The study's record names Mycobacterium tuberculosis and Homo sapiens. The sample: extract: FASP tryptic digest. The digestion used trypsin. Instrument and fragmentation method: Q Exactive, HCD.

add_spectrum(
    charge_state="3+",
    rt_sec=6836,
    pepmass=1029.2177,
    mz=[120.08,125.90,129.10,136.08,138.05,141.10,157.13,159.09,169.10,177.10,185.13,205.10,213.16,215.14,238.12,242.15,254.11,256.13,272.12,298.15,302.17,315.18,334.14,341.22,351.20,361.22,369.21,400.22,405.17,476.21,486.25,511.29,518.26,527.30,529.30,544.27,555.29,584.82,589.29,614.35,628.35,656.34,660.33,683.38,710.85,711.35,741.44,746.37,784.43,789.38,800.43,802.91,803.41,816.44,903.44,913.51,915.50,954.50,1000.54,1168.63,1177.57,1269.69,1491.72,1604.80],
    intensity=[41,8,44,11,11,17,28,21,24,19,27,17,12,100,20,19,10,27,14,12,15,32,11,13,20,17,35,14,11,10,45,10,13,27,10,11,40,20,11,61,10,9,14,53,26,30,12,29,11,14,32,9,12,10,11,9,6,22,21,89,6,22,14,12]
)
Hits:
1) ALGFEAAESSLTKDALVLTPASLWKPSSPV (0.99)
PTMs: none
Elemental formula: C141H225N33O44
Explained intensity: 79%
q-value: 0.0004
Order not shown by the fragments: A1-L2, F4-E5, S9-T12, K13-D14, V17-L18, P20-A21, P26-S27, P29-V30
Peak identities: 120.08: imm(F); 141.10: internal PA-CO; 157.13: a2; 159.09: imm(W); 169.10: internal PA; 177.10: internal GF-CO; 185.13: b2; 205.10: internal GF; 213.16: internal LV; 215.14: y2; 238.12: internal PAS-H2O; 242.15: b3; 254.11: internal EAA-H2O; 256.13: internal PAS; 272.12: internal EAA; 302.17: y3; 315.18: internal WK; 334.14: internal GFE; 369.21: internal PASL; 400.22: internal KPSS; 405.17: internal GFEA; 486.25: y5; 518.26: b5; 555.29: internal PASLW; 584.82: y11^2+; 589.29: b6; 614.35: y6; 660.33: b7; 683.38: internal PASLWK; 710.85: b14^2+; 711.35: b14^2+ iso1; 746.37: b15^2+; 789.38: b8; 800.43: y7; 802.91: b16^2+; 803.41: b16^2+ iso1; 913.51: y8; 1000.54: y9; 1168.63: y11; 1177.57: b12; 1269.69: y12; 1491.72: b15; 1604.80: b16